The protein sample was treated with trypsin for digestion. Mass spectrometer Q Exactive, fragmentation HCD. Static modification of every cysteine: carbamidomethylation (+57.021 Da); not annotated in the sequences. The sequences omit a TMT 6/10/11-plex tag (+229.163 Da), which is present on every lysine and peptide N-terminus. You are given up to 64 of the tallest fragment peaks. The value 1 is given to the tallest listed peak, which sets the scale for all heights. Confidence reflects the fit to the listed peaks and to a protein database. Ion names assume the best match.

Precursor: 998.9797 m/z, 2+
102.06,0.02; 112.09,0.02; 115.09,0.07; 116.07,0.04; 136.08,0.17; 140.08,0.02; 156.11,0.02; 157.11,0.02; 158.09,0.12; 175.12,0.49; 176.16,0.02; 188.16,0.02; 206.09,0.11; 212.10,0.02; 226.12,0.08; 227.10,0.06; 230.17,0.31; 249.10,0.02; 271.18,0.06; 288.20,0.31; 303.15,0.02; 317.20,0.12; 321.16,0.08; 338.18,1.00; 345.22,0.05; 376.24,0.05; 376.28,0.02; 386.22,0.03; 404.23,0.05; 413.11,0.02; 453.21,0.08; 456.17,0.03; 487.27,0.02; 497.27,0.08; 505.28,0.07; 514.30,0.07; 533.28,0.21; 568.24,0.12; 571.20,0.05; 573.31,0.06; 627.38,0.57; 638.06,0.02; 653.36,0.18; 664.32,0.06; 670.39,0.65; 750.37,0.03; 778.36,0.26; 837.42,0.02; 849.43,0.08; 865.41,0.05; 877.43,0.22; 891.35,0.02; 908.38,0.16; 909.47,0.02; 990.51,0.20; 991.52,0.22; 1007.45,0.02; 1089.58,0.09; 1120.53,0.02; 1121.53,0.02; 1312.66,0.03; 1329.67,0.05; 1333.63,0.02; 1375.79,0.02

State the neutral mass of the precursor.
Multiplying (m/z − 1.00728) by 2 gives a neutral mass of 1995.945 Da.

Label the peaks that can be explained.
immonium E at 102.06; immonium R-NH3 at 112.09; immonium Y at 136.08; y1-H2O at 157.11; y1-NH3 at 158.09; y1 at 175.12; int PQ at 226.12; tag ion at 230.17; b1 at 317.20; y2-NH3 at 321.16; y2 at 338.18; a2 at 376.24; b2 at 404.23; y3 at 453.21; int PQDD at 456.17; a3 at 505.28; b3 at 533.28; y4 at 568.24; int PQDDD at 571.20; b4 at 664.32; a5 at 750.37; b5 at 778.36; a6 at 849.43; b6 at 877.43; y7-NH3 at 891.35; y7 at 908.38; b7 at 990.51; b7 isotope at 991.52; y8 at 1007.45; b8 at 1089.58; y9 at 1120.53; y9 isotope at 1121.53; y11 at 1333.63

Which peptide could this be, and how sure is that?
1. SSEMNVLVPQDDDYR (almost certain)